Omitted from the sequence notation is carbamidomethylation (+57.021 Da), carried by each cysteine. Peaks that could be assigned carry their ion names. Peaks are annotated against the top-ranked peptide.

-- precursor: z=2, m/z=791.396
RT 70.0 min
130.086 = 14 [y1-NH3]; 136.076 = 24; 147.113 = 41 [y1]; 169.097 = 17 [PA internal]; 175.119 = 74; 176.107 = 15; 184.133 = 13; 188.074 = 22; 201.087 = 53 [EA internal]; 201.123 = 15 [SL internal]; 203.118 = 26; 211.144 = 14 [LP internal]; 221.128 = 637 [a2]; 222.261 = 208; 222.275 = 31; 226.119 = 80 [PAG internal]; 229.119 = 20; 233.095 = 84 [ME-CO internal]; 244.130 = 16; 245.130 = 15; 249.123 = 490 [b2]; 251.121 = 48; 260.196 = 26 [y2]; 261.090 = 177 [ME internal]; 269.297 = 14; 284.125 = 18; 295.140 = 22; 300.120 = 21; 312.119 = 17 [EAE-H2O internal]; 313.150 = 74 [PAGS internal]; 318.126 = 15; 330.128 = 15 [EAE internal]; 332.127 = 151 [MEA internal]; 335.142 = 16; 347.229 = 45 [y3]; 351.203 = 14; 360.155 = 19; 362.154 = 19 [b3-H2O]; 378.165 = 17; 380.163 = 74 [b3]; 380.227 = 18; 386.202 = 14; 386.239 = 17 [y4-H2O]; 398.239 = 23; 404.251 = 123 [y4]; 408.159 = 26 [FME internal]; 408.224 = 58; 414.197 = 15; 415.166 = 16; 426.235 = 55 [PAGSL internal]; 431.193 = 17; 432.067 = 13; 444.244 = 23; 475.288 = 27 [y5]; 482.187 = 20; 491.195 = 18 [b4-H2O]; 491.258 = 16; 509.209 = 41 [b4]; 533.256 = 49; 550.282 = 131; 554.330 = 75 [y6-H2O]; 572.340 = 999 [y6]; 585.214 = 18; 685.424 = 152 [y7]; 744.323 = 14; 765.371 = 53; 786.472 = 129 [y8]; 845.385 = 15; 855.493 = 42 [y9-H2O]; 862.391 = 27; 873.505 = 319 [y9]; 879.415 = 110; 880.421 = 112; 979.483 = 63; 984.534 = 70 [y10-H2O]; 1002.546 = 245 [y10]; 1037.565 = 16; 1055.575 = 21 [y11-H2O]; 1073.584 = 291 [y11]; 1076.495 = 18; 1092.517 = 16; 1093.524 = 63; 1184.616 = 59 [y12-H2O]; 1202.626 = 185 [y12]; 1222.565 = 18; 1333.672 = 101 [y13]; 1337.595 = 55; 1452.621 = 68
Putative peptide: TFMEAESTLPAGSLK
Confidence: very strong
Calculated mass: 1580.7756 Da
Share of listed intensity explained: 74%
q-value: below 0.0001
Protein: acyl-CoA oxidase (KK1_014195, A0A151SVE3)
Neutral mass: 1580.777 Da
Order not fixed by the main ion series: T1-F2

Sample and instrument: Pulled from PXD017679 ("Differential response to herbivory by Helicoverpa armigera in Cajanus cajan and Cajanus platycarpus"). Material from Cajanus cajan was analysed. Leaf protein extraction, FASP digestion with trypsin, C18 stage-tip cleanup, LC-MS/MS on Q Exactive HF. Conditions of this sample: material: leaf. Protein digestion was performed with trypsin. Acquisition instrument: Q Exactive HF.